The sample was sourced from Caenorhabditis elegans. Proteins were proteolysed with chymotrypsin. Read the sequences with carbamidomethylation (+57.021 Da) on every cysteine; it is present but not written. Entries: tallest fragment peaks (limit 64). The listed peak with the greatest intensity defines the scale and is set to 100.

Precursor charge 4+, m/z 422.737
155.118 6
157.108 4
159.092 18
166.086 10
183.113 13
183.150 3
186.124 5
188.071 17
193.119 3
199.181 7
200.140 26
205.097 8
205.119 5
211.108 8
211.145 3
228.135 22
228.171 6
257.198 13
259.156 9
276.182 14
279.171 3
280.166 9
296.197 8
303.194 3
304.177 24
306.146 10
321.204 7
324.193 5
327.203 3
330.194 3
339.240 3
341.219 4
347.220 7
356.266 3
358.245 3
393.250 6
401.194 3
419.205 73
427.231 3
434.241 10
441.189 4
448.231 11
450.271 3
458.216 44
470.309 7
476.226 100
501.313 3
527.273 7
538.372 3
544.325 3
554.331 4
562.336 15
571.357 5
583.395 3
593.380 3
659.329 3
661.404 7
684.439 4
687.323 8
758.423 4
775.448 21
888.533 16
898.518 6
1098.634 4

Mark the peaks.
205.097: y1 +W | 306.146: y2 +T | 434.241: y3 +K | 562.336: y4 +K | 661.404: y5 +V | 775.448: y6 +N | 259.156: y6(3+) | 888.533: y7 +I | 501.313: y8(2+) +I | 304.177: b2 +RF | 419.205: b3 +D | 476.226: b4 +G | 687.323: b6 +PN | 544.325: y4-18 | 758.423: y6-17 | 1098.634: y9-17 | 401.194: b3-18 | 458.216: b4-18 | 276.182: a2 | 448.231: a4 | 659.329: a6 | 200.140: NI-28 internal | 228.135: NI internal | 228.171: VK internal | 257.198: KK internal | 327.203: INV internal | 341.219: NII internal | 356.266: VKK internal | 358.245: KKT internal | 470.309: NVKK internal | 159.092: immonium W

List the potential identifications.
RFDGPNIINVKKTW
Confidence: 0.99

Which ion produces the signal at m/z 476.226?
The ion b4 accounts for m/z 476.226: the first 4 residues (RFDG), charge 1+.

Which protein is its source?
Small ribosomal subunit protein uS2 (rps-0, P46769), residues 42 to 55.